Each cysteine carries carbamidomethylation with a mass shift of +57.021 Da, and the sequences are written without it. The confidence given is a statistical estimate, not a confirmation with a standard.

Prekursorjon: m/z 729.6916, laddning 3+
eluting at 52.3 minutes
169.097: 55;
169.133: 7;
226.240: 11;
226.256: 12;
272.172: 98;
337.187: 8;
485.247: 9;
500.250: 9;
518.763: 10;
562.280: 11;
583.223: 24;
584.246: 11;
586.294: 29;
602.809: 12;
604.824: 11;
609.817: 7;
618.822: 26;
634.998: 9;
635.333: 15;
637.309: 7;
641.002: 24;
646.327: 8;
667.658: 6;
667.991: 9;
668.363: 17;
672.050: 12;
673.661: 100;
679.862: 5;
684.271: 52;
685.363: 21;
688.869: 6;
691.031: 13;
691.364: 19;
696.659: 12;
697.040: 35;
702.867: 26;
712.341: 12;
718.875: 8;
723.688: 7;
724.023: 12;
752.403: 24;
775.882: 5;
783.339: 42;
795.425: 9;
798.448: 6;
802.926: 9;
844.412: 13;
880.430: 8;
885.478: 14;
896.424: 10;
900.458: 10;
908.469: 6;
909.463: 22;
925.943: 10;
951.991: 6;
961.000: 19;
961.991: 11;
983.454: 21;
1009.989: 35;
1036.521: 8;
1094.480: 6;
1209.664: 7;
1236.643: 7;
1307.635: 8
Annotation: y2 +PR at 272.17, y5 +GSS[Phospho] at 583.22, y6 +T at 684.27, y7 +V at 783.34, y8 +L at 896.42, y9 +S at 983.45, y12 +PVQ at 1307.64, y14++ +DK at 775.88, y15++ +H at 844.41, y16++ +Y at 925.94, y18++ +PA at 1009.99, y18+++ at 673.66, b2 +PA at 169.10, b4 +PA at 337.19, b5 +Y at 500.25, b6 +H at 637.31, b8 +DK at 880.43, b11++ +PVQ at 602.81, b12++ +S at 646.33, b13++ +L at 702.87, b14++ +V at 752.40, b15++ +T at 802.93, y5-H3PO4 at 485.25, y6-H3PO4 at 586.29, y7-H3PO4 at 685.36, y8-H3PO4 at 798.45, y9-H3PO4 at 885.48, y10-NH3 at 1094.48, y12-H3PO4 at 1209.66, y15-H3PO4++ at 795.43, y18-H3PO4++ at 961.00, b18-H3PO4++ at 909.46, prec-H2O+++ at 723.69, int PAYHD at 584.25, int PAYHDK at 712.34, prec-H2O+++ isotope at 724.02
Sequence: PAPAYHDKPVQSLVTGSS[Phospho]PR (confidence 98%)
Mods: phosphorylation on S18
Theoretical neutral mass: 2186.0521 Da
Matched intensity: 70%
Bond coverage: 11 of 19
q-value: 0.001

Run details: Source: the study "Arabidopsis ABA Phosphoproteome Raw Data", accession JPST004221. Sample organism: Arabidopsis thaliana. Experimental condition: strain: Col-0; genotype: wild type; material: root; treatment: abscisic acid (ABA); dose: 50 µM; time: 0 min; extract: phosphopeptide enrichment (HAMMOC). Digest: trypsin. Which instrument and fragmentation? Q Exactive and HCD.